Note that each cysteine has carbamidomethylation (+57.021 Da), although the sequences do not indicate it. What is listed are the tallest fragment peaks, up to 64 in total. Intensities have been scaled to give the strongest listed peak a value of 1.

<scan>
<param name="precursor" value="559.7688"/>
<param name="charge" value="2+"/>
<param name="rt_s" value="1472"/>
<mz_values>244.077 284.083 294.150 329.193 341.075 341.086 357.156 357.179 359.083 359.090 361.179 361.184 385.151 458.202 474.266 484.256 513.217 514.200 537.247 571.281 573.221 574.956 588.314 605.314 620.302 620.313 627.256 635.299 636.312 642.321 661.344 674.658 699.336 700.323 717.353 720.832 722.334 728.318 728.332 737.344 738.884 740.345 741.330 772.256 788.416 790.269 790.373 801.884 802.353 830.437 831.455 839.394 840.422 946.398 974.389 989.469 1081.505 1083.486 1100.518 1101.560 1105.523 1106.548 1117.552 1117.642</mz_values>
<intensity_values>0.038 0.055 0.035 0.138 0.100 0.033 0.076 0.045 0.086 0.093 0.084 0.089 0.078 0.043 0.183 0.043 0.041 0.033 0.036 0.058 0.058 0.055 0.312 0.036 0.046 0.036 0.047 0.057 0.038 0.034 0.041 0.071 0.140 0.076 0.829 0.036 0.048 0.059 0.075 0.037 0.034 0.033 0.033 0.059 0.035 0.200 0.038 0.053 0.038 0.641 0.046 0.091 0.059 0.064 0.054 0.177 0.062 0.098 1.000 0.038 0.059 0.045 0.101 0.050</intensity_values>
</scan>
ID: QCIENIGER - 99%
PTMs: only the fixed ones
Chemical formula: C44H75N15O17S
Bonds covered: 5 of 8
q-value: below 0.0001
Protein match: OmpA-like domain-containing protein (D1632_17665, A0A3M7L6L2)
Protein's organism: Chryseobacterium nematophagum
Observed mass: 1117.523 Da
Ions assigned: 357.179: int IEN, 361.184: y3, 385.151: b3-NH3, 474.266: y4, 513.217: b4-H2O, 514.200: b4-NH3, 571.281: y5-NH3, 588.314: y5, 627.256: b5-H2O, 699.336: y6-H2O, 700.323: y6-NH3, 717.353: y6, 740.345: b6-H2O, 741.330: b6-NH3, 830.437: y7

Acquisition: The material is from Chryseobacterium nematophagum. The proteins had been digested by trypsin. The instrument in this experiment was timsTOF HT.